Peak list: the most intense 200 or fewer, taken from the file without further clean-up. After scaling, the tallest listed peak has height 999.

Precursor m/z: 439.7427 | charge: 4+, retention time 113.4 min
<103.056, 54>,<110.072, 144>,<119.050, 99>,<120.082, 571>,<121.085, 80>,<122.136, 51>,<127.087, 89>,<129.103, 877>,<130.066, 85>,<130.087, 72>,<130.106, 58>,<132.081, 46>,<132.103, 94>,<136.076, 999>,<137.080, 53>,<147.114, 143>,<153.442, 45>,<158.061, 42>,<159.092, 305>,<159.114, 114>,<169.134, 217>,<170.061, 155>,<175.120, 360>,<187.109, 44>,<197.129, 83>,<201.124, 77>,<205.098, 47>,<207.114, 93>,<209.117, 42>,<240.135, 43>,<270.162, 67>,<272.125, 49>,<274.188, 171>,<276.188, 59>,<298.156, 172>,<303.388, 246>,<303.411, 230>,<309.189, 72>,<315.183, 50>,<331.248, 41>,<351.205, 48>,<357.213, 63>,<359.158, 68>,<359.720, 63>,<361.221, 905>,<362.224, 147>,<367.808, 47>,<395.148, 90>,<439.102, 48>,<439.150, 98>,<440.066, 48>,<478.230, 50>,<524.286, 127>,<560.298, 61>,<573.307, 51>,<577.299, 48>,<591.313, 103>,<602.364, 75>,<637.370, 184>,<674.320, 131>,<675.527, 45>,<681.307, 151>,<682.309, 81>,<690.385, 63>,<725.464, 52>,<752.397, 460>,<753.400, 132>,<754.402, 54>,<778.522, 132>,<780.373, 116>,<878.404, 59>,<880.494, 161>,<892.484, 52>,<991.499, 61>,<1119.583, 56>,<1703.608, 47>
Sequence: IKDSFVWKDLYSVR (prob. 0.98)
Calculated monoisotopic mass: 1754.9356 Da
Explained intensity: 51%
Cleavages seen: 10 of 13
Protein match: Electron transfer flavoprotein-ubiquinone oxidoreductase (Etf-QO, Q7JWF1)
Residues: 427-440
Residues the ladder does not order: I1-D3, S4-F5
Matched peaks: 120.082: immonium F | 121.085: immonium F 13C | 136.076: immonium Y | 137.080: immonium Y 13C | 159.092: immonium W | 159.114: int. SV-CO | 175.120: y1 | 187.109: int. SV | 274.188: y2 | 315.183: int. WK | 357.213: b3 | 361.221: y3 | 362.224: y3 13C | 478.230: int. KDSF | 524.286: y4 | 560.298: b9^2 | 573.307: b5-H2O | 591.313: b5 | 637.370: y5 | 690.385: b6 | 752.397: y6 | 753.400: y6 13C | 754.402: y6 13C2 | 880.494: y7 | 1119.583: b9

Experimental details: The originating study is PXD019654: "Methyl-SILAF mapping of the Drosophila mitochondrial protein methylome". Taxon: Drosophila melanogaster. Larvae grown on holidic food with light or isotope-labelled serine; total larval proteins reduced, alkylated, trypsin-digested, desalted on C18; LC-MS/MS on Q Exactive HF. For digestion, trypsin was used. Fragmentation: HCD.